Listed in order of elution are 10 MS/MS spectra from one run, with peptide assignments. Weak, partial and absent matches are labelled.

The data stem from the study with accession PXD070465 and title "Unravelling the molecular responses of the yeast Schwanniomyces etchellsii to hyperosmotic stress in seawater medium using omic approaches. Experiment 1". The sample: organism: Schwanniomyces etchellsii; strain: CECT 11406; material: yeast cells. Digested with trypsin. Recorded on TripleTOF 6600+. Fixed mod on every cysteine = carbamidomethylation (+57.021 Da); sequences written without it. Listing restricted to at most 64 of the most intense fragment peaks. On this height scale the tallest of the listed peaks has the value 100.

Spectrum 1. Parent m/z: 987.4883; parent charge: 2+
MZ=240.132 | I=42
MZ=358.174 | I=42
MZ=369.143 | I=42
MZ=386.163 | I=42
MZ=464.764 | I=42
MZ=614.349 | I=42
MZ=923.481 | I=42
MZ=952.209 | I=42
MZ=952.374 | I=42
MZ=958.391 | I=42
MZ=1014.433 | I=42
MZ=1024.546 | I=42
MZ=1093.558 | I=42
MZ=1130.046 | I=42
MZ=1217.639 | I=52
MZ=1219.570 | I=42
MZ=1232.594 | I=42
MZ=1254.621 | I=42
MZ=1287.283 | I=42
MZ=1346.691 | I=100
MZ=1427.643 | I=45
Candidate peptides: {"SSNPLEEQEKDETVLAGK": "60%"}
Precursor neutral mass: 1972.962 Da
Annotation: 1217.639: y(11), 1346.691: y(12), 386.163: b(4), 1014.433: b(9), 369.143: b(4)-NH3, 358.174: a(4)

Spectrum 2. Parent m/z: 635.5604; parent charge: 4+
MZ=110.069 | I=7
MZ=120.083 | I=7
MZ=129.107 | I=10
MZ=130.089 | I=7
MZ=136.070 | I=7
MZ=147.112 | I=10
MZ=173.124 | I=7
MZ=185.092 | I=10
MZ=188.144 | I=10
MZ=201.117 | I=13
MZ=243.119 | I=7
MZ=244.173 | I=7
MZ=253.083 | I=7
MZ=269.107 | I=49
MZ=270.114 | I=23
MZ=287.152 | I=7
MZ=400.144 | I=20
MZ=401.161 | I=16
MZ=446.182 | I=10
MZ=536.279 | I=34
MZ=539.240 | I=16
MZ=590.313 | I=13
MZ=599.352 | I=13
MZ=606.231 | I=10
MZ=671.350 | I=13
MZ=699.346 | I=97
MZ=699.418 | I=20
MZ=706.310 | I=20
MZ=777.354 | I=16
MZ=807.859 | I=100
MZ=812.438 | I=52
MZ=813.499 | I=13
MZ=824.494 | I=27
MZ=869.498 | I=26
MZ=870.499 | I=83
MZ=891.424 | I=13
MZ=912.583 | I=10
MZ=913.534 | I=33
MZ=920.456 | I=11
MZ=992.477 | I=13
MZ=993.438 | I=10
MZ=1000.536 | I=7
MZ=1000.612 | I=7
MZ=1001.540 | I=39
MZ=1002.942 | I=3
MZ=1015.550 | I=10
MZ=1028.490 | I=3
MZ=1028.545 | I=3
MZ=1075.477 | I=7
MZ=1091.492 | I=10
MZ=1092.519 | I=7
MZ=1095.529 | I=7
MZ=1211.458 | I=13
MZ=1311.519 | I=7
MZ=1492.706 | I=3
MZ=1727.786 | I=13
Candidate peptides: {"HDLAVYIIPSEDEHHSEYVSAK": "90%"}
Explained intensity: 33% | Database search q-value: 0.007 | Precursor neutral mass: 2538.212 Da
Annotation: 147.112: y(1), 920.456: y(8), 807.859: y(14)++, 1727.786: y(15), 536.279: b(5), 699.346: b(6), 812.438: b(7), 671.350: a(6), 110.069: immonium H

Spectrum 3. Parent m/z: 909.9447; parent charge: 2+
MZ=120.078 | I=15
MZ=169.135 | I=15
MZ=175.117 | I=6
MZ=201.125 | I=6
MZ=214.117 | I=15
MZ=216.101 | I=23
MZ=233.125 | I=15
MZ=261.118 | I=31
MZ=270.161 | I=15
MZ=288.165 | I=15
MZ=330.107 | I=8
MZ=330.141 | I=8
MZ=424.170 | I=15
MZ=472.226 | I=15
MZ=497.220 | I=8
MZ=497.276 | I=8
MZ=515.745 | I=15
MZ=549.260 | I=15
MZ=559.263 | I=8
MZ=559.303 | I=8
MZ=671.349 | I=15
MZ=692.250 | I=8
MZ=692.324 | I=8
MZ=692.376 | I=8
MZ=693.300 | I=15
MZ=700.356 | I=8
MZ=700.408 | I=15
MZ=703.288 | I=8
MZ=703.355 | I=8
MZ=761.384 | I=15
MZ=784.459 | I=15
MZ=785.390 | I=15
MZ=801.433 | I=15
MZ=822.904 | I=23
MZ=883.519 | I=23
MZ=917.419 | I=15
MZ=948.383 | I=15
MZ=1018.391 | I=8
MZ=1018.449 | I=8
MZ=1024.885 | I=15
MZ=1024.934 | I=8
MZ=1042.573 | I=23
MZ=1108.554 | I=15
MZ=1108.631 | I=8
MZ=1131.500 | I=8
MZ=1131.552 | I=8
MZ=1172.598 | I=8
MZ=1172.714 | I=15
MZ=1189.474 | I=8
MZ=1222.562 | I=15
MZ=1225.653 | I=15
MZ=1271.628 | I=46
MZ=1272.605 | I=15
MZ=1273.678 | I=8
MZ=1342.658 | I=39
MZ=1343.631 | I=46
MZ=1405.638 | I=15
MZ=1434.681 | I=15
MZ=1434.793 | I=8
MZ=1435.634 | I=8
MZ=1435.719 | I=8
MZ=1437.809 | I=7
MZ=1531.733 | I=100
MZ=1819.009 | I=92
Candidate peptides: {"SSIPYYGSYLETDPVK": "99%"}
Explained intensity: 27% | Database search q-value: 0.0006 | Precursor neutral mass: 1817.875 Da
Annotation: 559.303: y(5), 801.433: y(7), 1108.554: y(10), 1271.628: y(11), 1434.681: y(12), 1531.733: y(13), 822.904: y(14)++, 1018.449: b(9), 1131.552: b(10), 1343.631: b(12)-H2O

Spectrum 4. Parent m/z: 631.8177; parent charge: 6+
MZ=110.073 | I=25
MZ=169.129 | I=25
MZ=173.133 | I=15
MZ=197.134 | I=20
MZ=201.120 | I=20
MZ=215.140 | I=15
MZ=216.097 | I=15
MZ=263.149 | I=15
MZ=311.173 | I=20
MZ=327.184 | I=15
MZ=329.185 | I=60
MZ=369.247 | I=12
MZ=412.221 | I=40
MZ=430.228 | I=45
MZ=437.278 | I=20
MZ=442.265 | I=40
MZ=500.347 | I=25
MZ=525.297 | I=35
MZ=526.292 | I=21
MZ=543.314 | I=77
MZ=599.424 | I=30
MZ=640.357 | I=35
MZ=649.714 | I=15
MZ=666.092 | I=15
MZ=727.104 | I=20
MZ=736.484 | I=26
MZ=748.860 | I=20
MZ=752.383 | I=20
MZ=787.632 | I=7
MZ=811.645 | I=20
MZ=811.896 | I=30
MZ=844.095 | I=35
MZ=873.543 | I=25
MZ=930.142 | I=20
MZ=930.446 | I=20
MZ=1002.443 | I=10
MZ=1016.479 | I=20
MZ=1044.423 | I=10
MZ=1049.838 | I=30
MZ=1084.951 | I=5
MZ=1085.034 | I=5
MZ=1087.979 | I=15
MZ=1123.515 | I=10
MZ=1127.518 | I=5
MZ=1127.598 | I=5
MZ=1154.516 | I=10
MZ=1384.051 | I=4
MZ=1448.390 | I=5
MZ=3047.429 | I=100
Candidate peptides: {"LSQITPVGSDEEFEHLLNRECSQNEHHVLVLR": "90%"}
Explained intensity: 63% | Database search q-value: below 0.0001 | Precursor neutral mass: 3784.863 Da
Annotation: 500.347: y(4), 599.424: y(5), 736.484: y(6), 873.543: y(7), 437.278: y(7)++, 1127.598: y(18)++, 844.095: y(20)+++, 930.142: y(22)+++, 3047.429: y(25), 1016.479: y(25)+++, 201.120: b(2), 329.185: b(3), 442.265: b(4), 543.314: b(5), 640.357: b(6), 311.173: b(3)-H2O, 525.297: b(5)-H2O, 526.292: b(5)-NH3, 215.140: int. IT, 216.097: int. SQ, 430.228: int. SQIT, 110.073: immonium H

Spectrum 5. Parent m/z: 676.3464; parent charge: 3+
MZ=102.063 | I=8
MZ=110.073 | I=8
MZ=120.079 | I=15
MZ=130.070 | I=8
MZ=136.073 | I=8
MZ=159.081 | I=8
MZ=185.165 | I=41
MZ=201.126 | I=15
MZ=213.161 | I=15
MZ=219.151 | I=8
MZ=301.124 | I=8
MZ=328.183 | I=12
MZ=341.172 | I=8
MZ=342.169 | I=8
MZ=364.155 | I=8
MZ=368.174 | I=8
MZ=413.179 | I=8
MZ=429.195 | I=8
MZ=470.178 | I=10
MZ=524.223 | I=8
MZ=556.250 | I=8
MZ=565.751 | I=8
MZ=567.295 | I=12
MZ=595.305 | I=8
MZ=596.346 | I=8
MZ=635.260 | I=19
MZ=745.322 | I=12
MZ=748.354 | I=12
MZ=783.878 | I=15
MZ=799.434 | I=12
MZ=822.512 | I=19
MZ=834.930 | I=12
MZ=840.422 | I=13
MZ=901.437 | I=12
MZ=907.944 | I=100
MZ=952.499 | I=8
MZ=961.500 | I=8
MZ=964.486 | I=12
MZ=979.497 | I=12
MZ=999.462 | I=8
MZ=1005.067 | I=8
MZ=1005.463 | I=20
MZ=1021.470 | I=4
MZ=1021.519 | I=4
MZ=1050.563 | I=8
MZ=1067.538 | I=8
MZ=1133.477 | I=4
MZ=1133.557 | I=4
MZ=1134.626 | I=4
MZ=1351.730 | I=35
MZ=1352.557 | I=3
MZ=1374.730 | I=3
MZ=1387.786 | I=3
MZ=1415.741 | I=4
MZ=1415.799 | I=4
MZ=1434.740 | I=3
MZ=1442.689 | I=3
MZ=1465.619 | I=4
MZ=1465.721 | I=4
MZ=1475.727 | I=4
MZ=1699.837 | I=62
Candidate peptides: {"VIDPQELVKQEIEDESR": "90%"}
Explained intensity: 41% | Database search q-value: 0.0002 | Precursor neutral mass: 2026.017 Da
Annotation: 635.260: y(5), 748.354: y(6), 1005.463: y(8), 1133.557: y(9), 1699.837: y(14), 907.944: y(15)++, 964.486: y(16)++, 213.161: b(2), 328.183: b(3), 185.165: a(2)

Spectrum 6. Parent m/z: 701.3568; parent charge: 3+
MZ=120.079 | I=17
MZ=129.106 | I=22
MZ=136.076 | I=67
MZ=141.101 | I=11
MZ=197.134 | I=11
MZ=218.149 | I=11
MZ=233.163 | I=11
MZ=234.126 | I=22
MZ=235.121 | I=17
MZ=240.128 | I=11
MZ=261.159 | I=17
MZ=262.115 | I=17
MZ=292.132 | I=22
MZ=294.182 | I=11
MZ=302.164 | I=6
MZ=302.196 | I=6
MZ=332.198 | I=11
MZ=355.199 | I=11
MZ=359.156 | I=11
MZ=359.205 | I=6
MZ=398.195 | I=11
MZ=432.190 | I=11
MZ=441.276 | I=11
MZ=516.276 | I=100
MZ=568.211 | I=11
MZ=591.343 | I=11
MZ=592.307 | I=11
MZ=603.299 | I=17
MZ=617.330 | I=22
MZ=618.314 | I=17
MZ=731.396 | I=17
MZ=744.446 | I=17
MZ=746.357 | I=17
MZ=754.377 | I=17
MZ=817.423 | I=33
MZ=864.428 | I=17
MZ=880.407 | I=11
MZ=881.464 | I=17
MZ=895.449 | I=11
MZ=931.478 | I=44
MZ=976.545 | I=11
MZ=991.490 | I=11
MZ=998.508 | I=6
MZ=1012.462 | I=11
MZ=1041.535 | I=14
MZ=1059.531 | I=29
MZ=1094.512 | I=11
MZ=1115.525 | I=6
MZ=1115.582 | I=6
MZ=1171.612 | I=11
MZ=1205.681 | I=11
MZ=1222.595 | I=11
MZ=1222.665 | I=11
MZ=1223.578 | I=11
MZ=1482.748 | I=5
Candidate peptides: {"NFSTGIFIYQNSITPSANK": "99%"}
Explained intensity: 48% | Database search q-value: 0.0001 | Precursor neutral mass: 2101.049 Da
Annotation: 261.159: y(2), 332.198: y(3), 516.276: y(5), 617.330: y(6), 817.423: y(8), 931.478: y(9), 1059.531: y(10), 1222.595: y(11), 1482.748: y(13), 262.115: b(2), 1041.535: y(10)-H2O, 603.299: y(11)-NH3++, 432.190: b(4)-H2O, 234.126: a(2), 120.079: immonium F, 136.076: immonium Y

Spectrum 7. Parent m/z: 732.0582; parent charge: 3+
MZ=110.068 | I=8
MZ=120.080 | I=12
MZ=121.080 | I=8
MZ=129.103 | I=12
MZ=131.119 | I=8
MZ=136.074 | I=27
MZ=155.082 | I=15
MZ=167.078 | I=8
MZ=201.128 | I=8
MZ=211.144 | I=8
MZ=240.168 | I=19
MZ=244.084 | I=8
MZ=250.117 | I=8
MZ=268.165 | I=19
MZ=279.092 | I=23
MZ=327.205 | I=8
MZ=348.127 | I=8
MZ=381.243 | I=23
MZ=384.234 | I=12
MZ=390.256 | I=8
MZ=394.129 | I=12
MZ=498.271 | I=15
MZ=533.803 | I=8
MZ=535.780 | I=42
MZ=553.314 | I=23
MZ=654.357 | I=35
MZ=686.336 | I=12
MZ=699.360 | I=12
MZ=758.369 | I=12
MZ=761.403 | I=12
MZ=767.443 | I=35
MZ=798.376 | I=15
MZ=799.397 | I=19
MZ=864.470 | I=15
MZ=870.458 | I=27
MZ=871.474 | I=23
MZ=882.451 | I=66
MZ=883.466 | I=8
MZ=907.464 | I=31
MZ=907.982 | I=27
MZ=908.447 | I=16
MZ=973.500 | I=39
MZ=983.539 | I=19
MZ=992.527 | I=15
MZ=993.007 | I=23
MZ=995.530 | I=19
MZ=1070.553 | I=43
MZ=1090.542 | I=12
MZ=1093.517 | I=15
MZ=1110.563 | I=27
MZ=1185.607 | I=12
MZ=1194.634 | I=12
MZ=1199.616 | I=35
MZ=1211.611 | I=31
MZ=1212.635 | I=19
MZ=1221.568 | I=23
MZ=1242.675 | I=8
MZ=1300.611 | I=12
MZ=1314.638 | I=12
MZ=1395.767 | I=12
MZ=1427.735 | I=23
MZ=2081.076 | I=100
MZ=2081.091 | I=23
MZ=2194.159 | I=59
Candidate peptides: {"IPGISTETALTDLDLTYSKR": "99%"}
Explained intensity: 52% | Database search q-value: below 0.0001 | Precursor neutral mass: 2193.153 Da
Annotation: 553.314: y(4), 654.357: y(5), 767.443: y(6), 882.451: y(7), 498.271: y(8)++, 1110.563: y(9), 1211.611: y(10), 1395.767: y(12), 907.464: y(16)++, 992.527: y(18)++, 2081.076: y(19), 211.144: b(2), 268.165: b(3), 381.243: b(4), 870.458: b(9), 983.539: b(10), 1199.616: b(12), 1427.735: b(14), 864.470: y(7)-H2O, 240.168: a(3), 2194.159: precursor, 155.082: int. PG, 136.074: immonium Y

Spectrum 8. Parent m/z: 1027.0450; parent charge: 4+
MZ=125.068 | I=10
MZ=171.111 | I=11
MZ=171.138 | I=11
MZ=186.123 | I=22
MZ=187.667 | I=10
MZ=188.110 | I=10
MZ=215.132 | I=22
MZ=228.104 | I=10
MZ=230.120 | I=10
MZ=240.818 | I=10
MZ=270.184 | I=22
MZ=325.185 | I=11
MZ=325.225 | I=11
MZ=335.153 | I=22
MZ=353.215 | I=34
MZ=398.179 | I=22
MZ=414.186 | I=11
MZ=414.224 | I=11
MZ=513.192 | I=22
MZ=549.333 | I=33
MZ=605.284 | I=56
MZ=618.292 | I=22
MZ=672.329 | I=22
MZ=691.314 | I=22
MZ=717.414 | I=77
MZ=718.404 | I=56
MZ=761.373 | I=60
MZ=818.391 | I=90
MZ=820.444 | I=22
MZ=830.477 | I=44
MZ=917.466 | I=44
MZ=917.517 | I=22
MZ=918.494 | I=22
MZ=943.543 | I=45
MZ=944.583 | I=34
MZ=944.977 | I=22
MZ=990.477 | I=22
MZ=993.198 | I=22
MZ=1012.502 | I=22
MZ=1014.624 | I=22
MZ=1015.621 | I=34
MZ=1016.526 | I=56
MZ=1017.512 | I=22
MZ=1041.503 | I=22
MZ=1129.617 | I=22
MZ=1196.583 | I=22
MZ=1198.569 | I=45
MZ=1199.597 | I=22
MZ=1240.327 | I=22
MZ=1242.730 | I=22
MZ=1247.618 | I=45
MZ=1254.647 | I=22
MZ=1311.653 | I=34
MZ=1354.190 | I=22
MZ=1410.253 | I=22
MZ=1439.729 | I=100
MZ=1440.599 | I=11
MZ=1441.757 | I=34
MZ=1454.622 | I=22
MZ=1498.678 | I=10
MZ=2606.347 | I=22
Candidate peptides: {"LGVTITPDQIIQGHTPMKDLVNVYENVLVVGGVGNVCR": "60%"}
Precursor neutral mass: 4104.151 Da
Annotation: 335.153: y(2), 605.284: y(5), 761.373: y(7), 818.391: y(8), 917.466: y(9), 1016.526: y(10), 1129.617: y(11), 171.111: b(2), 270.184: b(3), 353.215: b(4)-H2O

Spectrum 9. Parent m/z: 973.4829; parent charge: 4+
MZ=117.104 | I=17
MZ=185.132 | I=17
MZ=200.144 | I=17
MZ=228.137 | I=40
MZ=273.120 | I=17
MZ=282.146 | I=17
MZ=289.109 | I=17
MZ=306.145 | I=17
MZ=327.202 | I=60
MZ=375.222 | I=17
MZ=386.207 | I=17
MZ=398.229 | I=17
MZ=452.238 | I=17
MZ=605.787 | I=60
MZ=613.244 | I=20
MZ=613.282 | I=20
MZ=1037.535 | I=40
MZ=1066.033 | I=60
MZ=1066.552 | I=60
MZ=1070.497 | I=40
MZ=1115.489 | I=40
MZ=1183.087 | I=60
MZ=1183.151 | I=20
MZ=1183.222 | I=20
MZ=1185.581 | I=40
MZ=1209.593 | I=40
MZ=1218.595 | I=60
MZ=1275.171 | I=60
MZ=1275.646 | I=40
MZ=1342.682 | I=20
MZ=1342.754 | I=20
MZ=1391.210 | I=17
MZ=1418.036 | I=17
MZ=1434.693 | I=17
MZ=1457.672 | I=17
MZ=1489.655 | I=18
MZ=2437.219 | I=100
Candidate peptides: {"VQVADNKDEAASNIASFLNSSIVEHDVPAEFFADLK": "90%"}
Explained intensity: 48% | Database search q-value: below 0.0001 | Precursor neutral mass: 3889.902 Da
Annotation: 375.222: y(3), 1037.535: y(9), 1066.033: y(19)++, 1183.087: y(21)++, 1218.595: y(22)++, 1275.171: y(23)++, 228.137: b(2), 327.202: b(3), 1070.497: b(10), 1209.593: y(22)-H2O++, 605.787: b(12)-H2O++, 273.120: int. ASN, 306.145: int. ASF

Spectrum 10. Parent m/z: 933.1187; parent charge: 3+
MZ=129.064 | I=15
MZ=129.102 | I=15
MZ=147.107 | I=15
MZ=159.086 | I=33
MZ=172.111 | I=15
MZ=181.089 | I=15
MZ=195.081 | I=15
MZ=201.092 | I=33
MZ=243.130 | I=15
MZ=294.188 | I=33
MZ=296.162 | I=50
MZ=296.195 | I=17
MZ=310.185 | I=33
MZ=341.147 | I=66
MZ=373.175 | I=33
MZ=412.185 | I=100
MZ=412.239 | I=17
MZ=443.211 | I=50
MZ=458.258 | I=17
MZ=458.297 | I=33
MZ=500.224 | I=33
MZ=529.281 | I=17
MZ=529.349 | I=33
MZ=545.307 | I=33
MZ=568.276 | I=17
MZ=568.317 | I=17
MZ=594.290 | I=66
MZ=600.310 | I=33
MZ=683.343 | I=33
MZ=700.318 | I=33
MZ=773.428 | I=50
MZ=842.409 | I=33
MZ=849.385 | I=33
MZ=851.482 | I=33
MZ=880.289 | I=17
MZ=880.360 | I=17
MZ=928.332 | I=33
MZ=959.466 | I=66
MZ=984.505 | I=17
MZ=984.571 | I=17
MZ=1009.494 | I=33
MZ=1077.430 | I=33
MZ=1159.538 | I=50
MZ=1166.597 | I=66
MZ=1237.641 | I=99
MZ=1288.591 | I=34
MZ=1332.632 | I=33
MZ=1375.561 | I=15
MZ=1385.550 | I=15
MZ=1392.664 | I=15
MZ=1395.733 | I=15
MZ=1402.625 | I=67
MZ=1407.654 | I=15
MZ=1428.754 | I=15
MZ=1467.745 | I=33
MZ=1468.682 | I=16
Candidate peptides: {"[Gln->pyro-Glu]-QTGAASLADSVLNALNEAEGEDEAPTLK": "90%"}
Explained intensity: 35% | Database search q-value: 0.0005 | Precursor neutral mass: 2796.334 Da
Annotation: 458.297: y(4), 959.466: y(9), 1159.538: y(11), 1288.591: y(12), 1402.625: y(13), 341.147: b(4), 412.185: b(5), 683.343: b(8), 1395.733: b(15), 129.102: y(1)-H2O, 443.211: y(8)-NH3++, 594.290: b(7)-H2O, 373.175: int. ADSV